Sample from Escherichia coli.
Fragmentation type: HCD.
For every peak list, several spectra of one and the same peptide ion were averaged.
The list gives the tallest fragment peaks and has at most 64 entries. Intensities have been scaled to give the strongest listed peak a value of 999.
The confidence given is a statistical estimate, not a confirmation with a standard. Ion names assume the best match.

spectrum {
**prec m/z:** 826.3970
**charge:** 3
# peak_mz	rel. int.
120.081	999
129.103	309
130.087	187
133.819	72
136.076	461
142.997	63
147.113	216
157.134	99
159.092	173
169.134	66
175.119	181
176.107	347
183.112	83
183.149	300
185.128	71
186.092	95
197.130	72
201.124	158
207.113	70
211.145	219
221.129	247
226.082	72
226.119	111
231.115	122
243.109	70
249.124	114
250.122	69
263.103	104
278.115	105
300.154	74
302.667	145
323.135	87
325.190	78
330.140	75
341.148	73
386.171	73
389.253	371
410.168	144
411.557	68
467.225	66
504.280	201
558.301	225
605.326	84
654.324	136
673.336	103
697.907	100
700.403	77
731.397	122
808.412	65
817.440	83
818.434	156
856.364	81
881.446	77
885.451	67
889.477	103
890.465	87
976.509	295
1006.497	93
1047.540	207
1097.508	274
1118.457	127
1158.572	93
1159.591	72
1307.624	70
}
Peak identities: y1 (147.113), y3 (389.253), y4 (504.280), y7 (731.397), y8 (818.434), y9 (889.477), y10 (976.509), y11 (1047.540), b2 (249.124), b7 (856.364), b9 (1118.457), y1-H2O (129.103), y1-NH3 (130.087), y12-NH3 (1158.572), b2-H2O (231.115), a2 (221.129), internal DLA (300.154), internal SNQ (330.140), internal FFD (410.168), imm. F (120.081), y12-NH3 isotope (1159.591)
ID: FTSNQMFFDLAQASASGGLN[+0.9840]NKK, probability 0.85; else FTSNQMFFDLAQASASGGLNN[+0.9840]KK, probability 0.10
The peaks do not settle the modification site.
Molecular formula: C108H165N29O36S; Calculated mass: 2476.1693 Da; Intensity explained: 45%; Bond coverage: 11 of 22